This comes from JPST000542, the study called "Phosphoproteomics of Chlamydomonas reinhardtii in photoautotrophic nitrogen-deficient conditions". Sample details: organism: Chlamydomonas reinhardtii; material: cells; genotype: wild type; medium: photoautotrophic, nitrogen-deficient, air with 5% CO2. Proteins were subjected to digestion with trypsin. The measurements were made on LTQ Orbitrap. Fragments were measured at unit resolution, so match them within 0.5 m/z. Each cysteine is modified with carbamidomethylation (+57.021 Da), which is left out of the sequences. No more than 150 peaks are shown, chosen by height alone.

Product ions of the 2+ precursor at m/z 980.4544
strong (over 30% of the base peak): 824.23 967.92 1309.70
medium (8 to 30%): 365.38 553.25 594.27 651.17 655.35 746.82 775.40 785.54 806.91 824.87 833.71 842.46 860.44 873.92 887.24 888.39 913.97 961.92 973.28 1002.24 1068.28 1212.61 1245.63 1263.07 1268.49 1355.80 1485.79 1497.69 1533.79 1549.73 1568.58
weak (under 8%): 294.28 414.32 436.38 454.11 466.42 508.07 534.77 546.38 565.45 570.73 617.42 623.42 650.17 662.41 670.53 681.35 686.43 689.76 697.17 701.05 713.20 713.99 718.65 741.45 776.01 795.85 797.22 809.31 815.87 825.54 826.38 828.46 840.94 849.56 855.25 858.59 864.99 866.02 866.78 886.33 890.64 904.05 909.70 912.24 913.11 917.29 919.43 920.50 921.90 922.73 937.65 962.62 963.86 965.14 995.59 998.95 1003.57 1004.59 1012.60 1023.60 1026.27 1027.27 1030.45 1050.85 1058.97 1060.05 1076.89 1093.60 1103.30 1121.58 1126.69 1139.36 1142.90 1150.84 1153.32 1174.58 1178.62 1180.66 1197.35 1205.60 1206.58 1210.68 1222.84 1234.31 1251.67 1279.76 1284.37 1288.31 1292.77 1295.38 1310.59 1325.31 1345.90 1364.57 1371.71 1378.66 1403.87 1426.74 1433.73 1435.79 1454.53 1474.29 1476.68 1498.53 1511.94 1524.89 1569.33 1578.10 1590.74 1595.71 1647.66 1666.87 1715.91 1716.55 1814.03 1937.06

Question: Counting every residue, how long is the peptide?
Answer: 20 residues.

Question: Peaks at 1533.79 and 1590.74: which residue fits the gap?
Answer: The spacing comes out at 56.95. That corresponds to glycine (G), residue mass 57.02.

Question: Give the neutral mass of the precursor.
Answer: 1958.894 Da, which is the difference m/z − 1.00728 multiplied by 2.

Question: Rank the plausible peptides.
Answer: AAAVGGGS(ph)PPLNFM(ox)SAAAFK
Match probability: 99%

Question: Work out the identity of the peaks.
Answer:
294.28 → y(2)
365.38 → y(3)
594.27 → y(6)
741.45 → y(7)
1002.24 → y(9)
1212.61 → y(11)
1309.70 → y(12)
655.35 → y(12)(2+)
1476.68 → y(13)
1533.79 → y(14)
1590.74 → y(15)
1647.66 → y(16)
824.23 → y(16)(2+)
873.92 → y(17)(2+)
651.17 → b(8)
1595.71 → b(17)
1378.66 → y(13)-H3PO4
746.82 → y(15)-H3PO4(2+)
1549.73 → y(16)-H3PO4
775.40 → y(16)-H3PO4(2+)
553.25 → b(8)-H3PO4
650.17 → b(9)-H3PO4
860.44 → b(11)-H3PO4
1121.58 → b(13)-H3PO4
1268.49 → b(14)-H3PO4
1355.80 → b(15)-H3PO4
1426.74 → b(16)-H3PO4
1497.69 → b(17)-H3PO4
1568.58 → b(18)-H3PO4
1715.91 → b(19)-H3PO4
1310.59 → y(12) isotope
1498.53 → b(17)-H3PO4 isotope

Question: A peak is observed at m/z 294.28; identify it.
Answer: m/z 294.28 is assigned as y(2), that is, the last 2 residues (FK), charge 1+.